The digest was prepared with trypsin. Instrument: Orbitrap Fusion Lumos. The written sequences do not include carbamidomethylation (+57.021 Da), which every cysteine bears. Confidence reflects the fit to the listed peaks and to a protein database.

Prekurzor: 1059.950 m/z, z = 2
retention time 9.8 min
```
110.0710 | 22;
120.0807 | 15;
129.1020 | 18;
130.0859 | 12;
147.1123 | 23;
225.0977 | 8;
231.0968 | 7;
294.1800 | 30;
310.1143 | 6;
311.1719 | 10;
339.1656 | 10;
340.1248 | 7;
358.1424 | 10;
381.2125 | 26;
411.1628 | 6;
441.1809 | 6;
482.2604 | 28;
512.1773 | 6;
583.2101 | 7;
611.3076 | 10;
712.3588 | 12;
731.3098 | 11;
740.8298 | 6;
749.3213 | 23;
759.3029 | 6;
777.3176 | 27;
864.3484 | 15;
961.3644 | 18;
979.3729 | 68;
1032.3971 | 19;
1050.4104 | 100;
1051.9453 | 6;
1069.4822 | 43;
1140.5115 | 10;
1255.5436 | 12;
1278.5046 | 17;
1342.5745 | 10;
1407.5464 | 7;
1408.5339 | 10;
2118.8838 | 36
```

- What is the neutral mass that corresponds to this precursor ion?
  With 1.00728 as the proton mass, (m/z − 1.00728) × 2 = 2117.885 Da.

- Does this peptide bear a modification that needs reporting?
  Yes: cyclisation to pyroglutamate on the N-terminus.

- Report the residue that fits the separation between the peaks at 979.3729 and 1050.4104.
  The gap amounts to 71.0375; the matching residue is alanine (A) at residue mass 71.0371.

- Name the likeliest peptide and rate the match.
  1. [-17.0265]-QNLEGDHSDAPMETETSFK (99%)

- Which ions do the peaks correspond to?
  immonium H at 110.07 | immonium F at 120.08 | y(1)-H2O at 129.10 | y(1)-NH3 at 130.09 | y(1) at 147.11 | int(HS) at 225.10 | int(ET) at 231.10 | y(2) at 294.18 | int(GDH) at 310.11 | a(3) at 311.17 | b(3) at 339.17 | int(DHS) at 340.12 | int(PME) at 358.14 | y(3) at 381.21 | int(HSDA) at 411.16 | y(4) at 482.26 | y(5) at 611.31 | y(6) at 712.36 | y(13)-H2O++ at 731.31 | a(7) at 749.32 | b(7)-H2O at 759.30 | b(7) at 777.32 | b(8) at 864.35 | b(9)-H2O at 961.36 | b(9) at 979.37 | b(10)-H2O at 1032.40 | b(10) at 1050.41 | y(9) at 1069.48 | y(10) at 1140.51 | y(11) at 1255.54 | b(12) at 1278.50 | y(12) at 1342.57 | b(13) at 1407.55 | precursor at 2118.88